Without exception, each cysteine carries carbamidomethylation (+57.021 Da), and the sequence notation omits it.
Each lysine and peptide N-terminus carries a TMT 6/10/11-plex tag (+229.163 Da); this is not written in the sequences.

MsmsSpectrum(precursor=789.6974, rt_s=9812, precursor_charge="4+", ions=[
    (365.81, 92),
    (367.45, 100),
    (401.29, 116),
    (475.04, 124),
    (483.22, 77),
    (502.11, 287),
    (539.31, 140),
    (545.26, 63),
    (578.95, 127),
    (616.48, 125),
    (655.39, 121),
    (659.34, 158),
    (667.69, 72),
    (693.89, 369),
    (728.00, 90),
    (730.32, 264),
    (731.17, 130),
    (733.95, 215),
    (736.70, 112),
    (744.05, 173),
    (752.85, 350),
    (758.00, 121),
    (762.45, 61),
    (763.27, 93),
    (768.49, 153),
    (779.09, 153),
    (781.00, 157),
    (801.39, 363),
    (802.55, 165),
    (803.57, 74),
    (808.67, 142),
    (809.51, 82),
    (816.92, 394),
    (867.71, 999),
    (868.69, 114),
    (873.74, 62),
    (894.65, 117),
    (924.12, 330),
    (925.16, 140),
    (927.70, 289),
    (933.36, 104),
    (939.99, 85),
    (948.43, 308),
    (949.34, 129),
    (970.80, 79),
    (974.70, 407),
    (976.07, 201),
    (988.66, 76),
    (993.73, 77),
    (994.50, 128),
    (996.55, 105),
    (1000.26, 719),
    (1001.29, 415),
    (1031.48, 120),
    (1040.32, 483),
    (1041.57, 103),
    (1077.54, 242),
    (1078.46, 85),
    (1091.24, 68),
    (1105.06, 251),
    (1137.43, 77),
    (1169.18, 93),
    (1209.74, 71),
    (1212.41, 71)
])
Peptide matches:
1. ESVNAAFEMTLTEGNKLEKK: 99%
Modified residues: only the fixed ones; Calculated mass: 3154.7719 Da; Cleavages seen: 13 of 19; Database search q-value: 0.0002; From protein: Enoyl-CoA hydratase, mitochondrial (Echs1, P14604); Neutral mass: 3154.760 Da; Residues the ladder does not order: S2-V3, E13-K16, L17-E18
Fragment assignments: y9++ 867.71, y12++ 1040.32, y11++ 974.70, y8++ 816.92, y12+++ 693.89, b6 801.39, y10++ 924.12, b7 948.43, b5 730.32, y13++ 1105.06, b8 1077.54, b6 13C 802.55, b4 659.34, b5 13C 731.17, b7 13C 949.34, y10+++ 616.48, b10++ 655.39, y19+++ 933.36, y2++ 367.45, b8 13C 1078.46, b18++ 1212.41, b16++ 1091.24, b3 545.26, b12++ 762.45

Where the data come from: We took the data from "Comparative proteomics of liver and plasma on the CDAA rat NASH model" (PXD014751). The sample under study is from Rattus norvegicus. The digest was prepared with trypsin. Peptides were fragmented with CID and the spectra were recorded on Orbitrap Fusion Lumos. The fragment scans are low resolution (about ±0.5 m/z).